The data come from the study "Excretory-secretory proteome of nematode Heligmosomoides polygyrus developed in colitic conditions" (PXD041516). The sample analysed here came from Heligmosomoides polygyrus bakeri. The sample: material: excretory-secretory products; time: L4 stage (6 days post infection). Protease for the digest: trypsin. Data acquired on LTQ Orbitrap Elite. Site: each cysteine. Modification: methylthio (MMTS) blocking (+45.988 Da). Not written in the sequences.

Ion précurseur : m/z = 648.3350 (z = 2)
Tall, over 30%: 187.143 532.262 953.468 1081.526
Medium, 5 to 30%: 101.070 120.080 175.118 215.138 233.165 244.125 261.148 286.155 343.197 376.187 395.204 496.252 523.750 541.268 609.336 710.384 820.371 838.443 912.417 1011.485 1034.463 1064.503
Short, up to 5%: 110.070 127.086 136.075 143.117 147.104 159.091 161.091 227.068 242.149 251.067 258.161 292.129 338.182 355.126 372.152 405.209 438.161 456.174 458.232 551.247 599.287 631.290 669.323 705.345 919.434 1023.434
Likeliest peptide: TIQDQTLTGYR
Match confidence: confident, 99%
Also possible: n/a
PTMs: none | Molecular formula: C55H90N16O20 | Error: +2.9 ppm | Explained intensity: 71% | Bonds covered: 9 of 10 | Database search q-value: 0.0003 | Protein match: Zinc metalloproteinase (HPBE_LOCUS23422, A0A183GL53) | Organism: Heligmosomoides polygyrus | Measured neutral mass: 1294.655 Da | Order taken from the database: T1-I2
Labelled peaks:
175.118	y1
338.182	y2
395.204	y3
496.252	y4
609.336	y5
710.384	y6
838.443	y7
953.468	y8
1081.526	y9
541.268	y9²⁺
215.138	b2
343.197	b3
1064.503	y9-NH3
532.262	y9-H2O²⁺
669.323	b6-H2O
187.143	a2
242.149	internal-IQ
372.152	internal-QDQ
101.070	imm(Q)
136.075	imm(Y)
Likely also present: FIDVDAEQTEK (2+, m/z 647.81): b3 376.187, y6 705.345, y7 820.371, y8 919.434, y9 1034.463